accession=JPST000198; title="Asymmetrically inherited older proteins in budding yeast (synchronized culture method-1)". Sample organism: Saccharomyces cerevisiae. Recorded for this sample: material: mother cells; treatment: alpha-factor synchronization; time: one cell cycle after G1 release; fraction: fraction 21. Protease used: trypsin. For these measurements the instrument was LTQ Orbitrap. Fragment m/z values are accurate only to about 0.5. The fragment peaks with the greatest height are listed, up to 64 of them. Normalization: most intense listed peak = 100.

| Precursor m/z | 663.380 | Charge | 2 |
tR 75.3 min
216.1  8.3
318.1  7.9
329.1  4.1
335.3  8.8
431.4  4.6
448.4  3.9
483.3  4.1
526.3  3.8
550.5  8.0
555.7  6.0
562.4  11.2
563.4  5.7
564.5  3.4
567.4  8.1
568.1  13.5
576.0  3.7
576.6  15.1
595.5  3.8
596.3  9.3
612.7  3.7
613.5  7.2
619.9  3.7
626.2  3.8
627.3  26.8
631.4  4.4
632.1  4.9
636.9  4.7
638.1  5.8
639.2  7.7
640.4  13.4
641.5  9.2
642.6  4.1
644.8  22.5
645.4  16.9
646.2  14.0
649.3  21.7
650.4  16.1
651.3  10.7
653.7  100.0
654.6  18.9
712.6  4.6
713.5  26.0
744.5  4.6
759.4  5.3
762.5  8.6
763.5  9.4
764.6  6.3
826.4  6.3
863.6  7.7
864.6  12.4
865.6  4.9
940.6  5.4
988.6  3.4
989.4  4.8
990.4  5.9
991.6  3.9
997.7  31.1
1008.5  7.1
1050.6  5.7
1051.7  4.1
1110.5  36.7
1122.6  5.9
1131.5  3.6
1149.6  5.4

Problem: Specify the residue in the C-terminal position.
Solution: That is lysine (K).

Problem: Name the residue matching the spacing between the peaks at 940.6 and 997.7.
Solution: The gap is 57.1, which matches glycine (G), residue mass 57.0.

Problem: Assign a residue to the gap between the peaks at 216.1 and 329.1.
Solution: The distance between the peaks is 113.0, which fits the residue mass of leucine or isoleucine (L/I), 113.1.

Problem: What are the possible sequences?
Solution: SQIGNIYLLNGK[Label:13C(6)], 99%

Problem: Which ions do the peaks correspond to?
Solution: 216.1 is b2; 329.1 is b3; 483.3 is b5-NH3; 550.5 is y5; 596.3 is b6-NH3; 613.5 is b6; 619.9 is y11++; 713.5 is y6; 759.4 is b7-NH3; 826.4 is y7; 940.6 is y8; 997.7 is y9; 1110.5 is y10

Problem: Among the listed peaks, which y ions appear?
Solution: y5, y6, y7, y8, y9, y10 and y11.

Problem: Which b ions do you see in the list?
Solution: b2, b3 and b6.